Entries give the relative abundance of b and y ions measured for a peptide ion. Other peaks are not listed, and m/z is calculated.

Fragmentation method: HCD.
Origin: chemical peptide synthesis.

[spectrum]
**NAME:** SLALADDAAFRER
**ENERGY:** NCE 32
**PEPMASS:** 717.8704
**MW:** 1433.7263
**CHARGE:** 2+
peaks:
1260.622, int 100 [b12+] | 1234.617, int 40 [y11+] | 1163.580, int 40 [y10+]
1131.579, int 40 [b11+] | 1050.496, int 140 [y9+] | 979.459, int 80 [y8+]
864.432, int 140 [y7+] | 757.373, int 10 [b8+] | 749.405, int 360 [y6+]
686.336, int 60 [b7+] | 678.368, int 50 [y5+] | 674.354, int 60 [y12++]
617.812, int 300 [y11++] | 607.331, int 40 [y4+] | 582.294, int 200 [y10++]
571.309, int 30 [b6+] | 525.752, int 80 [y9++] | 490.233, int 70 [y8++]
460.263, int 20 [y3+] | 456.282, int 50 [b5+] | 432.720, int 1000 [y7++]
385.245, int 130 [b4+] | 375.206, int 980 [y6++] | 304.162, int 80 [y2+]
272.160, int 810 [b3+] | 201.123, int 540 [b2+] | 175.119, int 330 [y1+]

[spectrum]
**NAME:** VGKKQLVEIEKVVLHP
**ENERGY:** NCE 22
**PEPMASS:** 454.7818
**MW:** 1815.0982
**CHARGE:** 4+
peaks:
626.885, int 143 [b11++] | 573.017, int 1000 [y15+++] | 567.686, int 857 [b15+++]
532.311, int 143 [y9++] | 465.282, int 143 [y4+] | 451.282, int 286 [b12+++]
116.071, int 428 [y1+]

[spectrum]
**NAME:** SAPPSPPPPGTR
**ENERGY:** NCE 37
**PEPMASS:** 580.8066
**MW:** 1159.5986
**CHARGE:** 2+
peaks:
1002.537, int 30 [y10+] | 905.484, int 530 [y9+] | 808.431, int 280 [y8+]
721.399, int 580 [y7+] | 624.346, int 330 [y6+] | 527.294, int 180 [y5+]
501.772, int 1000 [y10++] | 453.246, int 110 [y9++] | 430.241, int 30 [y4+]
404.719, int 40 [y8++] | 361.203, int 900 [y7++] | 353.182, int 10 [b4+]
312.677, int 130 [y6++] | 256.129, int 30 [b3+] | 175.119, int 40 [y1+]
159.076, int 30 [b2+]

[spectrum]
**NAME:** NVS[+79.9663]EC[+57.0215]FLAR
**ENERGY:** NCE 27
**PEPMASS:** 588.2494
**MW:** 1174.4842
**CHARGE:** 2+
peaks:
962.380, int 1000 [y7+] | 795.382, int 360 [y6+] | 666.339, int 350 [y5+]
510.160, int 30 [b4+] | 506.309, int 220 [y4+] | 381.117, int 60 [b3+]
359.240, int 130 [y3+] | 333.673, int 30 [y5++] | 246.156, int 230 [y2+]
214.119, int 440 [b2+] | 175.119, int 220 [y1+]

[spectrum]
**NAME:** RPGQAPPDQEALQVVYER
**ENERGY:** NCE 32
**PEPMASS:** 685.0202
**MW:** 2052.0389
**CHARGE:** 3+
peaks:
1446.722, int 40 [y12+] | 1349.670, int 20 [y11+] | 1260.633, int 120 [b12+]
1234.643, int 20 [y10+] | 1147.549, int 320 [b11+] | 1106.584, int 180 [y9+]
1076.512, int 190 [b10+] | 977.541, int 410 [y8+] | 947.469, int 230 [b9+]
906.504, int 540 [y7+] | 819.411, int 480 [b8+] | 793.420, int 1000 [y6+]
772.391, int 150 [y13++] | 744.384, int 150 [b14++] | 694.849, int 200 [b13++]
675.338, int 10 [y11++] | 665.362, int 870 [y5+] | 630.820, int 230 [b12++]
607.331, int 110 [b6+] | 574.278, int 700 [b11++] | 566.293, int 790 [y4+]
538.760, int 790 [b10++] | 510.278, int 800 [b5+] | 474.238, int 320 [b9++]
467.225, int 410 [y3+] | 439.241, int 120 [b4+] | 410.209, int 70 [b8++]
397.214, int 10 [y6++] | 352.696, int 30 [b7++] | 304.162, int 210 [y2+]
255.643, int 30 [b5++] | 254.161, int 70 [b2+] | 175.119, int 160 [y1+]

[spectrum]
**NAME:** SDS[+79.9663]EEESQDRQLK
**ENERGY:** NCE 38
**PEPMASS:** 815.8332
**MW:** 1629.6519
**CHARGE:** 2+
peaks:
1261.602, int 230 [y10+] | 1132.559, int 660 [y9+] | 1003.517, int 830 [y8+]
874.474, int 1000 [y7+] | 787.442, int 240 [y6+] | 659.383, int 280 [y5+]
631.305, int 100 [y10++] | 566.783, int 190 [y9++] | 544.357, int 600 [y4+]
502.262, int 130 [y8++] | 499.107, int 40 [b4+] | 437.741, int 40 [y7++]
388.255, int 60 [y3+] | 370.065, int 50 [b3+] | 260.197, int 200 [y2+]
203.066, int 120 [b2+] | 147.113, int 390 [y1+]

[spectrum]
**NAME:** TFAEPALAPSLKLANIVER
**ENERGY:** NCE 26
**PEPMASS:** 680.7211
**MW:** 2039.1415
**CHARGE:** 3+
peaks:
1310.779, int 10 [y12+] | 1239.742, int 60 [y11+] | 942.573, int 10 [y8+]
896.520, int 480 [y17++] | 861.001, int 120 [y16++] | 814.478, int 20 [y7+]
796.480, int 1000 [y15++] | 747.954, int 40 [y14++] | 712.435, int 40 [y13++]
701.394, int 20 [y6+] | 655.893, int 70 [y12++] | 620.375, int 100 [y11++]
449.203, int 120 [b4+] | 320.160, int 210 [b3+] | 249.123, int 240 [b2+]